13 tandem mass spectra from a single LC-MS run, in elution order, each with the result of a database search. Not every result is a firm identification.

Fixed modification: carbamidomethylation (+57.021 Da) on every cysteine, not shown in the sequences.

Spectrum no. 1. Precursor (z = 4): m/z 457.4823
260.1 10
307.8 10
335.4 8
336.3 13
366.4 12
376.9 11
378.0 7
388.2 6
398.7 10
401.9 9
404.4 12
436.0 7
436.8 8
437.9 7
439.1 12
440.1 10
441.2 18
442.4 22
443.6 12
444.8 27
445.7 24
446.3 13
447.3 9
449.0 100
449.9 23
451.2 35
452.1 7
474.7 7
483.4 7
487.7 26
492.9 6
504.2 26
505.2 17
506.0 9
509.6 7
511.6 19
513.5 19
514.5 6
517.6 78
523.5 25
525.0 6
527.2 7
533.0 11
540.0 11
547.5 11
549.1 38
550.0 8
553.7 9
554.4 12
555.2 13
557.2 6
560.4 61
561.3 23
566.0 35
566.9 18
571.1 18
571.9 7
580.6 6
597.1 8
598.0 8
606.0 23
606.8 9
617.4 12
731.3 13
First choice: MQEDLNAQVEKHKEK
Match probability: 0.99
Share of listed intensity explained: 29%; Precursor neutral mass: 1825.900 Da
Peak labels: 335.4 is y5(2+), 449.0 is y7(2+), 513.5 is y8(2+), 549.1 is y9(2+), 606.0 is y10(2+), 566.0 is y14(3+), 260.1 is b2, 504.2 is b4, 617.4 is b5, 731.3 is b6, 401.9 is b7(2+), 404.4 is y3 or y10(3+)

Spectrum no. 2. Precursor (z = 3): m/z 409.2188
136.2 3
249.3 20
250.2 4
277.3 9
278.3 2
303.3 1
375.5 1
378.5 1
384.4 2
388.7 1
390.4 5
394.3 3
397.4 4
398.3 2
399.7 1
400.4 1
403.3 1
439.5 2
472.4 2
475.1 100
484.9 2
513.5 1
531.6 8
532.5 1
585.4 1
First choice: KEKPTGSTSYK
Match probability: 0.90
Share of listed intensity explained: 9%; Precursor neutral mass: 1224.635 Da
Peak labels: 397.4 is y3, 277.3 is b8(3+), 136.2 is immonium Y

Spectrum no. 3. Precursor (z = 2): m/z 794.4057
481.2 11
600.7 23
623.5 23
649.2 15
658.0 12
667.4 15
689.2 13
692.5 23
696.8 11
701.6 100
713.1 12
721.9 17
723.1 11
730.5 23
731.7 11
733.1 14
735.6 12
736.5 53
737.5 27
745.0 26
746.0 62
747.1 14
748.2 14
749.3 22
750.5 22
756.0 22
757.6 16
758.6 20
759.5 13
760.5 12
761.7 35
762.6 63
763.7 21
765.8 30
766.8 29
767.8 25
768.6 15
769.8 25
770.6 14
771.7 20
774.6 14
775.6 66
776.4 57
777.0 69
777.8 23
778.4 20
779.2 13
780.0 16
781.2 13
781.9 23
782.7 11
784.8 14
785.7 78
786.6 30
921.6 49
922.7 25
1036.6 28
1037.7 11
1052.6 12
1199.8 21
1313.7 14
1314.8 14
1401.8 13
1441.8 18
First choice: SVSDYDGKLSNFKK
Match probability: 0.99
Share of listed intensity explained: 34%; Protein match: Protein disulfide-isomerase (P4hb, P04785); Precursor neutral mass: 1586.797 Da
Peak labels: 623.5 is y5, 736.5 is y6, 921.6 is y8, 1036.6 is y9, 1199.8 is y10, 600.7 is y10(2+), 1314.8 is y11, 1401.8 is y12, 701.6 is y12(2+), 667.4 is b6, 1052.6 is b10, 1313.7 is b12, 1441.8 is b13, 649.2 is b6-18 or y11-18(2+), 785.7 is p-18(2+), 737.5 is y6 13C, 922.7 is y8 13C, 1037.7 is y9 13C

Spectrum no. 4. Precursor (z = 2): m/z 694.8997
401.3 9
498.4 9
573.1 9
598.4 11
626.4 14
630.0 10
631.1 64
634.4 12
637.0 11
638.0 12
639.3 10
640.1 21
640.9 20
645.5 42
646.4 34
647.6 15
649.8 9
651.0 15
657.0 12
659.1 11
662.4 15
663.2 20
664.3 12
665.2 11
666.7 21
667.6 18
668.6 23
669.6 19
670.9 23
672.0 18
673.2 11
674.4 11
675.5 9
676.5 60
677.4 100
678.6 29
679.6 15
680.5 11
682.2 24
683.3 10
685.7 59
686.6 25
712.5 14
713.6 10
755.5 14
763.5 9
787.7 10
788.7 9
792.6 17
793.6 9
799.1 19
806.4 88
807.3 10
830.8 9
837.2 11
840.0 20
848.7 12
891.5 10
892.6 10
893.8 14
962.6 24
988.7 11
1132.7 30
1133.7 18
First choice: KKGIAVDYLPER
Match probability: 0.99
Share of listed intensity explained: 32%; Protein match: Prolyl 4-hydroxylase subunit alpha-1 (P4ha1, P54001); Precursor neutral mass: 1387.785 Da
Peak labels: 401.3 is y3, 677.4 is y5, 792.6 is y6, 891.5 is y7, 962.6 is y8, 1132.7 is y10, 631.1 is y11(2+), 498.4 is b5, 712.5 is b7, 988.7 is b9, 685.7 is p-18(2+), 678.6 is y5 13C, 793.6 is y6 13C, 1133.7 is y10 13C

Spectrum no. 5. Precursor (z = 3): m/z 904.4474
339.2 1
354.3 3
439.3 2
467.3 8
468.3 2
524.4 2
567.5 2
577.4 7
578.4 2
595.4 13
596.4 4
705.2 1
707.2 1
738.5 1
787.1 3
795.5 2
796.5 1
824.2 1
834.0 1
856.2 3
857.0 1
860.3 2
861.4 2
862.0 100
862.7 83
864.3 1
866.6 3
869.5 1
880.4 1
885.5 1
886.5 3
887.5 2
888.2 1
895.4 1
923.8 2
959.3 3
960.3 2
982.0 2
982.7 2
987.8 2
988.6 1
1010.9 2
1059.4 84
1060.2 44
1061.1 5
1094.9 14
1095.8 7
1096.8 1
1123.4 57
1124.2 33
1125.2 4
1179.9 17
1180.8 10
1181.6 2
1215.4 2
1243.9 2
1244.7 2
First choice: GAPGAIGAPGPAGASGDRGEAGAAGPSGPAGPR
Match probability: 0.90
Share of listed intensity explained: 59%; Protein match: Collagen alpha-2(I) chain (Col1a2, P02466); Precursor neutral mass: 2710.320 Da
Peak labels: 866.6 is y10, 982.0 is y23(2+), 1010.9 is y24(2+), 1059.4 is y25(2+), 1094.9 is y26(2+), 1123.4 is y27(2+), 1179.9 is y28(2+), 787.1 is y28(3+), 1243.9 is y30(2+), 862.0 is y31(3+), 354.3 is b5, 467.3 is b6, 524.4 is b7, 595.4 is b8, 959.3 is b24(2+), 987.8 is b25(2+), 577.4 is b8-18, 468.3 is b6 13C, 578.4 is b8-18 13C, 596.4 is b8 13C

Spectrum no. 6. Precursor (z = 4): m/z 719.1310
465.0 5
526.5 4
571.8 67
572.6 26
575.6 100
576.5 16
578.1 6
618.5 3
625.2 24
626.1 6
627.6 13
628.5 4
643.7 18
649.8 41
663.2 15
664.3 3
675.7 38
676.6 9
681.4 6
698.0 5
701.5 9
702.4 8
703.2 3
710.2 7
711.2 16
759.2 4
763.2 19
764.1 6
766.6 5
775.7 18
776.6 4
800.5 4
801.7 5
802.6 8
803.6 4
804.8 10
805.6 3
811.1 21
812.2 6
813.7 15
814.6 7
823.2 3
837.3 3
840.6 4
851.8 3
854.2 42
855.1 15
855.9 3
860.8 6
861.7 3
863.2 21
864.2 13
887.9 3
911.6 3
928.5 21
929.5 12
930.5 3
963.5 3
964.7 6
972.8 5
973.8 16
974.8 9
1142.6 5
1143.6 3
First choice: AAETAKDIQPEVAEATVPGRPGAELQPK
Match probability: 0.90
Share of listed intensity explained: 58%; Protein match: Mitochondrial proton/calcium exchanger protein (Letm1, Q5XIN6); Precursor neutral mass: 2872.495 Da
Peak labels: 575.6 is y11(2+), 625.2 is y12(2+), 675.7 is y13(2+), 711.2 is y14(2+), 775.7 is y15(2+), 973.8 is y19(2+), 649.8 is y19(3+), 572.6 is b6, 800.5 is b8, 928.5 is b9, 627.6 is b12(2+), 663.2 is b13(2+), 763.2 is b15(2+), 813.7 is b16(2+), 863.2 is b17(2+), 854.2 is b17-18(2+), 811.1 is y16(2+) or y23(3+), 929.5 is b9 13C

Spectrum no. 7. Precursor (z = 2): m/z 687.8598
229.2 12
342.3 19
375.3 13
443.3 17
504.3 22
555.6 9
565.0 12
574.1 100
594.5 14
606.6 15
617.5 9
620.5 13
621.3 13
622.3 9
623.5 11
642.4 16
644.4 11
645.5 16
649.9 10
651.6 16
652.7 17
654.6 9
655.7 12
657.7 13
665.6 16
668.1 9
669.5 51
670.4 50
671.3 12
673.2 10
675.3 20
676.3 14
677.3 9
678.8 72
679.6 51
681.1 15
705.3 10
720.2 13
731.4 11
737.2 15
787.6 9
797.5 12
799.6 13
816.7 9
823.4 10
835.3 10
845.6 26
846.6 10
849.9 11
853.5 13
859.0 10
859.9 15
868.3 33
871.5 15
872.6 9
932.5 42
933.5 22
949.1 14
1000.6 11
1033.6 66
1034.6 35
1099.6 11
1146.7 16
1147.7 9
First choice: LSAAVEVGDASEVK
Match probability: 0.45
Precursor neutral mass: 1373.705 Da
Peak labels: 375.3 is y3, 705.3 is y7, 1000.6 is b11, 229.2 is y2-17, 678.8 is p-18(2+)

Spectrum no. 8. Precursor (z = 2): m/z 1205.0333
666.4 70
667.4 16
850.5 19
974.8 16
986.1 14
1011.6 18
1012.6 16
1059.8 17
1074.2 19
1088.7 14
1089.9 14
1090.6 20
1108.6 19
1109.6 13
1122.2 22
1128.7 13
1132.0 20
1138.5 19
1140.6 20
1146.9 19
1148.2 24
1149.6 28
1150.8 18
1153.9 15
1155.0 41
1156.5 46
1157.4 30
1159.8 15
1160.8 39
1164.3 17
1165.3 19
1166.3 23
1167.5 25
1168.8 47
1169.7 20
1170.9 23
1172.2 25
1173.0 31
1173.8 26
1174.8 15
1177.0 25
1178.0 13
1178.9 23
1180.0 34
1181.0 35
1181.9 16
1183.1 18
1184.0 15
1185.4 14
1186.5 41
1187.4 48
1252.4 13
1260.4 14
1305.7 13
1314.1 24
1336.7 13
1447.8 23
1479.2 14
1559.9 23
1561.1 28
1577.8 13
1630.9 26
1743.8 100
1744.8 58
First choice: TESSGGWQNHDCSIALPYVCK
Match probability: 0.90
Share of listed intensity explained: 24%; Protein match: C-type mannose receptor 2 (Mrc2, Q4TU93); Precursor neutral mass: 2408.052 Da
Peak labels: 666.4 is y5, 850.5 is y7, 974.8 is y16(2+), 1155.0 is y20(2+), 1630.9 is b15, 1743.8 is b16, 1559.9 is b14 or y13-17, 667.4 is y5 13C, 1744.8 is b16 13C

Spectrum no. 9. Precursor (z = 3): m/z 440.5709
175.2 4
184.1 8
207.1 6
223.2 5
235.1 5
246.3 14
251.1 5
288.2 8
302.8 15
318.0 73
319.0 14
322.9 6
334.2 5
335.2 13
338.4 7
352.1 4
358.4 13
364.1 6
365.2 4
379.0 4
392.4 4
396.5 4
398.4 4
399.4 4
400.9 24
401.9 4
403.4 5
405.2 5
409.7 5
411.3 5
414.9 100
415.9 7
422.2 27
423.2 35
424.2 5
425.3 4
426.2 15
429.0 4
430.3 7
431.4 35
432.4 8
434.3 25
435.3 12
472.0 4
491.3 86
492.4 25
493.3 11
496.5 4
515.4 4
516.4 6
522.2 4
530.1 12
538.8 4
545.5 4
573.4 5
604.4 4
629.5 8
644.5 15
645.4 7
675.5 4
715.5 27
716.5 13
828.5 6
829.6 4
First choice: KSWIEALGVCR as its M+1 isotope
Match probability: 0.90
Share of listed intensity explained: 46%; Precursor neutral mass: 1318.691 Da (M+1 peak)
Peak labels: 175.2 is y1, 335.2 is y2, 434.3 is y3, 491.3 is y4, 246.3 is y4(2+), 604.4 is y5, 302.8 is y5(2+), 675.5 is y6, 338.4 is y6(2+), 515.4 is b4, 644.5 is b5, 715.5 is b6, 358.4 is b6(2+), 828.5 is b7, 414.9 is b7(2+), 492.4 is y4 13C, 645.4 is b5 13C, 716.5 is b6 13C

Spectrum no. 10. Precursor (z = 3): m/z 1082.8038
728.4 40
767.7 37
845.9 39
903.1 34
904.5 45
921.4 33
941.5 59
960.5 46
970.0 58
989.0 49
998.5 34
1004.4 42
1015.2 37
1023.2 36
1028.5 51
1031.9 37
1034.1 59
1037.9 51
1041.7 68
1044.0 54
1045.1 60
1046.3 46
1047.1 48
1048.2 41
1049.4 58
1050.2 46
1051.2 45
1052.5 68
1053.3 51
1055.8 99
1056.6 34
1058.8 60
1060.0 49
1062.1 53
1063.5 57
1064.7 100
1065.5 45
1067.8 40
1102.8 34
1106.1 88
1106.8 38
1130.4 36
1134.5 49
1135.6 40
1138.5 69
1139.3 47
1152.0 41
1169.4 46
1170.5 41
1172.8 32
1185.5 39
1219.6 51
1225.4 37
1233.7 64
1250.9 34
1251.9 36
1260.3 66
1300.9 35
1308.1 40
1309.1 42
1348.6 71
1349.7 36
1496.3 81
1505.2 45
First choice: QQFVEYDKNSDGTVTWDEYNVQM[+15.9949]YDR
Match probability: 0.90
Share of listed intensity explained: 15%; Protein match: Reticulocalbin-2 (Rcn2, Q62703); Precursor neutral mass: 3245.390 Da
Peak labels: 728.4 is y5, 941.5 is y7, 1233.7 is y9, 1348.6 is y10, 1004.4 is y16(2+), 1169.4 is y19(2+), 1308.1 is y21(2+), 1260.3 is b21(2+), 1349.7 is y10 13C

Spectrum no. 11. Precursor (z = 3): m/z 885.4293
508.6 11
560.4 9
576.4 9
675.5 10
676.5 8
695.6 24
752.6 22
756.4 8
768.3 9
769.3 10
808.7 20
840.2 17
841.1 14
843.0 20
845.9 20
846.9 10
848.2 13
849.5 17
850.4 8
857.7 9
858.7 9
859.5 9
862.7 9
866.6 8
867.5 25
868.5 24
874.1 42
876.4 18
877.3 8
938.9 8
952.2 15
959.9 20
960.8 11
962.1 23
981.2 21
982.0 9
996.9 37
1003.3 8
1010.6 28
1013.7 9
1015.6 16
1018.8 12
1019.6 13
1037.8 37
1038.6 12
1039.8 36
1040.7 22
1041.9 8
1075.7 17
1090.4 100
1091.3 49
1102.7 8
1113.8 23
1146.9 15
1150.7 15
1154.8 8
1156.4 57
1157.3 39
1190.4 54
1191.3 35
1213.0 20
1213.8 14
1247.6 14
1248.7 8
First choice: QFSITCEVNSVWTSPQDVCIRK
Match probability: 0.99
Share of listed intensity explained: 23%; Precursor neutral mass: 2653.266 Da
Peak labels: 576.4 is y4, 675.5 is y5, 1015.6 is y8, 1102.7 is y9, 695.6 is y11(2+), 1039.8 is y17(2+), 1090.4 is y18(2+), 1146.9 is y19(2+), 1190.4 is y20(2+), 866.6 is b7

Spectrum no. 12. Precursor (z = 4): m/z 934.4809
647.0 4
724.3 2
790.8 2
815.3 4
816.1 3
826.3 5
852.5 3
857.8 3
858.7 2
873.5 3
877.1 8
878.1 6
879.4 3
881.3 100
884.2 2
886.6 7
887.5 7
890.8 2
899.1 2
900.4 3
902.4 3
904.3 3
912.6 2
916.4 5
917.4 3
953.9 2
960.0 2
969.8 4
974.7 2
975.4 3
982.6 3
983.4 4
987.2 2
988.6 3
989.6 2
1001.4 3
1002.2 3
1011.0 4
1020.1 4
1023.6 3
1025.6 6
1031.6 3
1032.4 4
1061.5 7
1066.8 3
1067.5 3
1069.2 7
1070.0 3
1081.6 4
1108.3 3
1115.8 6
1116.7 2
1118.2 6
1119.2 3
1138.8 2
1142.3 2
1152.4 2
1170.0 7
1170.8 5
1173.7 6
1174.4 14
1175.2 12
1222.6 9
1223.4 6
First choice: SQPAFMQSSLSQPSVVLSGTALHNFPAVQHQELAK
Match probability: 0.90
Share of listed intensity explained: 31%; Protein match: Proline-rich coiled-coil 2C (Prrc2c, A0ABK0LXS5); Precursor neutral mass: 3733.894 Da
Peak labels: 1023.6 is y9, 1222.6 is y23(2+), 881.3 is y25-18(3+) or y25-17(3+)

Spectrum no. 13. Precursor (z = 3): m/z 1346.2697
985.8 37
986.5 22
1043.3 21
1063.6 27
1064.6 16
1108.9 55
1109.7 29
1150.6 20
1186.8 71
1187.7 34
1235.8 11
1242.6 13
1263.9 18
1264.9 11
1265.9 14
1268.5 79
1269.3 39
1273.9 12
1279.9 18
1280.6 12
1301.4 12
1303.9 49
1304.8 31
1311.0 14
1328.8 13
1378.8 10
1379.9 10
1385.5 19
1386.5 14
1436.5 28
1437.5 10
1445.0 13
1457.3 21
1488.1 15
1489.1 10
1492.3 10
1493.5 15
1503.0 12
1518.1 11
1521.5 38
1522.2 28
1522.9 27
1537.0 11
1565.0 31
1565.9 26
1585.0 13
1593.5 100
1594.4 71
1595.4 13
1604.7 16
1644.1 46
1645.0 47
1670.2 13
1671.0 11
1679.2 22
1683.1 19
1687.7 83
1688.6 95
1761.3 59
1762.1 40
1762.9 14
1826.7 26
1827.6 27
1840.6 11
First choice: LSGQMFSTGSGNTYAYGVMDSGYRQDLSPEEAYDLAR
Match probability: 0.99
Share of listed intensity explained: 46%; Protein match: Proteasome subunit beta type-8 (Psmb8, P28064); Precursor neutral mass: 4035.787 Da
Peak labels: 1063.6 is y9, 1150.6 is y10, 985.8 is y17(2+), 1043.3 is y18(2+), 1108.9 is y19(2+), 1186.8 is y21(2+), 1303.9 is y23(2+), 1385.5 is y24(2+), 1521.5 is y27(2+), 1565.0 is y28(2+), 1593.5 is y29(2+), 1644.1 is y30(2+), 1687.7 is y31(2+), 1761.3 is y32(2+), 1826.7 is y33(2+), 1265.9 is b24(2+), 1488.1 is b28(2+), 1268.5 is b13 or y22(2+), 1378.8 is y12 or b26-18(2+), 1064.6 is y9 13C

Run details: The sample material stems from Rattus norvegicus. The sample: material: neonatal rat cardiomyocytes, membrane protein fraction. Proteins were subjected to digestion with trypsin. Instrument = Orbitrap Fusion Lumos. Fragments were measured at unit resolution, so match them within 0.5 m/z.